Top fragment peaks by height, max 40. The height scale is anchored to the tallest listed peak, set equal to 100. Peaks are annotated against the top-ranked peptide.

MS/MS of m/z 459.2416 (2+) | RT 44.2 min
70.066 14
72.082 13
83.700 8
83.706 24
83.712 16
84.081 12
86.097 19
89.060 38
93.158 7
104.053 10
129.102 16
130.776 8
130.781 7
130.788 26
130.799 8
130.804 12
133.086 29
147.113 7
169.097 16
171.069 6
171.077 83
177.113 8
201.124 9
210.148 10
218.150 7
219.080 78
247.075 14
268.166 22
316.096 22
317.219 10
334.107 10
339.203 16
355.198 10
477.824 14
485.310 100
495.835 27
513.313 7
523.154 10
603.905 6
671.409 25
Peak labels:
y(1) 147.113
y(2) 218.150
y(3) 317.219
y(5) 485.310
y(7) 671.409
b(2) 247.075
b(3) 334.107
y(1)-H2O 129.102
y(2)-NH3 201.124
b(3)-H2O 316.096
a(2) 219.080
int(PA) 169.097
int(VPA) 268.166
int(PAVA) 339.203
int(SVPA) 355.198
imm P 70.066
imm V 72.082
imm K-NH3 84.081
imm M 104.053
Best match: DMSVPAVAK, probability 0.99
Modifications: none
Calculated mass: 916.4688 Da
Precursor mass error: -0.2 ppm
Protein match: Lon protease homolog 2, peroxisomal (LONP2, Q86WA8)
Residues: 162-170
Precursor neutral mass: 916.469 Da
Order taken from the database: D1-M2, P5-A6

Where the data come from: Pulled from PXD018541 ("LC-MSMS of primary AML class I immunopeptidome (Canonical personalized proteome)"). The specimen is from Homo sapiens. Conditions of this sample: material: leukemic blasts; clinical group: acute myeloid leukemia; extract: MHC class I peptides. The peptides under study were measured in the absence of a protease digestion step. Spectra were acquired on Q Exactive HF.